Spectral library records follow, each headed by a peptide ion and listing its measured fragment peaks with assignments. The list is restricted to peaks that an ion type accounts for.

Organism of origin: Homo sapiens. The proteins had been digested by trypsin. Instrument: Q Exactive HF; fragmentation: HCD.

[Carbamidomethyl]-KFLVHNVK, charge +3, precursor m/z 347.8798
74.0605 4 y(1)++
84.0813 100 immonium K-NH3
86.0969 53 immonium L/I
87.0557 5 immonium N
110.0716 27 immonium H
120.0811 23 immonium F
129.1024 37 y(1)-H2O+
130.0863 19 y(1)-NH3+
147.1129 32 y(1)+
158.0927 3 b(2)-H2O++
186.1238 9 b(1)+
246.1812 3 y(2)+
249.1449 5 y(4)++
298.6794 3 y(5)++
341.7030 4 b(5)++
342.2031 9 prec-NH3+++
351.1783 6 internal-VHN
355.2204 6 y(6)++
360.2246 9 y(3)+
390.2136 3 b(6)-NH3++
398.7238 4 b(6)++
428.7539 4 y(7)++
429.2519 4 b(3)-NH3+
450.2477 4 internal-VHNV
497.2824 13 y(4)+
596.3517 13 y(5)+
Chance of being right: 85%